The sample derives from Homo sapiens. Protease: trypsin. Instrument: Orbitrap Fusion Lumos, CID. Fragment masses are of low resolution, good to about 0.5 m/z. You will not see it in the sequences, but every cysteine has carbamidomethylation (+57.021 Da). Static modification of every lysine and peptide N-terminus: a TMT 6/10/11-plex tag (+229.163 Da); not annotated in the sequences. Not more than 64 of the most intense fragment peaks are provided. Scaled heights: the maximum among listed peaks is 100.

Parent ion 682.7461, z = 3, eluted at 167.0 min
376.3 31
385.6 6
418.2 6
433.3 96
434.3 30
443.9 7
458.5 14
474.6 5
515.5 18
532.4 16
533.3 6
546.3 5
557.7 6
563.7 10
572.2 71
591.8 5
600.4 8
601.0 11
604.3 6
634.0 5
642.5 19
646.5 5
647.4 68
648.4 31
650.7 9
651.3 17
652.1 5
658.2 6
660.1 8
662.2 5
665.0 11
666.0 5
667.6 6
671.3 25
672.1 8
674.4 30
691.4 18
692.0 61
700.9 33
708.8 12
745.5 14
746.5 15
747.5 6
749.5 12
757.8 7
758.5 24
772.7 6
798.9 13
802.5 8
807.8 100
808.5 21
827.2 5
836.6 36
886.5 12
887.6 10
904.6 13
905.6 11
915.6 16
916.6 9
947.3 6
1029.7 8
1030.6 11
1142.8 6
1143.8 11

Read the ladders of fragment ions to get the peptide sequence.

The precursor has m/z 682.7461 and charge 3+, which gives a neutral mass of 2045.216 Da.

Series: y; read from: C-terminus; start: water plus a proton (19.018):
y1 376.3: +357.3 = K(+229.16)
y2 433.3: +57.0 = G
y3 532.4: +99.1 = V
y4 647.4: +115.0 = D
y5 746.5: +99.1 = V
y7 904.6: +158.1 = a gap that may be A + S, or G + T (this step gives no order)
What remains between the final y ion and the whole peptide (MH+)? 1141.6 = unidentified residues

b-ion series, N-terminus onward, starting at 1.007 (a proton):
b(n) 646.5: +645.5 = unidentified residues
b(n) 745.5: +99.0 = V
b(n) 802.5: +57.0 = G
b(n) 915.6: +113.1 = L/I
b(n) 1029.7: +114.1 = N
b(n) 1142.8: +113.1 = L/I

Sequence with mass gaps: {645.5}VGLNL{158.1}VDVGK. L = Leu or Ile.

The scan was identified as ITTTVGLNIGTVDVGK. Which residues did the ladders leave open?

The gap of 645.5 is (+229.16)-ITTT, calculated 645.390.
The gap of 158.1 is GT, calculated 158.069.
Peptide mass: 2045.214 Da (calculated).

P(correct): 0.99
Interpreted peaks:
b14++	807.8
y2	433.3
b9++	572.2
y4	647.4
y12++ or b12++	700.9
y4 isotope	648.4
y1	376.3
y2 isotope	434.3
b8++	515.5
y11++ or b11++	651.3
y3	532.4
b7	915.6
y5	746.5
b7++	458.5
b5	745.5
y7	904.6
y7-H2O	886.5
b7 isotope	916.6
b6	802.5
b10++	600.4
b8	1029.7
y5 isotope	747.5
b9	1142.8
y3 isotope	533.3
b15-H2O++	827.2
b4	646.5